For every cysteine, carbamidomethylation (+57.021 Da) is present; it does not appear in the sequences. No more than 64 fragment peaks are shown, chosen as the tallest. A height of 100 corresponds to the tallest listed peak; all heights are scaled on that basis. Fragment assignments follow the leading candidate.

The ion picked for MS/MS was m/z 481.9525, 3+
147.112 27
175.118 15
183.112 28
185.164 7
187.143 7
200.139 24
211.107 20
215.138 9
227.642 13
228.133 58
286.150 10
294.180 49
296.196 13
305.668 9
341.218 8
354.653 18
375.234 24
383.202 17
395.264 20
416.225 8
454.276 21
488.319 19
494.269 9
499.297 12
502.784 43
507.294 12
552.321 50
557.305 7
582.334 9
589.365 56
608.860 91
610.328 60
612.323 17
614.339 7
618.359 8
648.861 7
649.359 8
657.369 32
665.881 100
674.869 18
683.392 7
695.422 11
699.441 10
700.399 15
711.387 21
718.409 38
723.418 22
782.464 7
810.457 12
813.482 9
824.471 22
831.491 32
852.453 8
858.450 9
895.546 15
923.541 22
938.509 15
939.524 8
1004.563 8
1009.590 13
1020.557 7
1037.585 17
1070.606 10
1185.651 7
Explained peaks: {"147.112": "y1", "294.180": "y2", "507.294": "y4", "1004.563": "y8", "502.784": "y8²⁺", "552.321": "y9²⁺", "608.860": "y10²⁺", "665.881": "y11²⁺", "228.133": "b2", "341.218": "b3", "494.269": "y8-NH3²⁺", "657.369": "y11-NH3²⁺", "211.107": "b2-NH3", "200.139": "a2"}
Ranking:
1) LNLVQRNVNVFK [very strong, 99%]
Elemental formula: C65H110N20O17 | Mass error: -0.1 ppm | Intensity explained: 40% | Backbone bonds with an ion: 7 of 11 | Source protein: L-lactate dehydrogenase B chain (LDHB, P07195) | Order not fixed by the main ion series: Q5-V8, N9-V10

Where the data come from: The sample comes from Homo sapiens. Recorded for this sample: strain: NB4; material: cells; medium: RPMI-1640; method: label-free nanoLC-MS/MS, Q Exactive, Top10 HCD. The digesting enzyme was trypsin. Fragmentation method: HCD.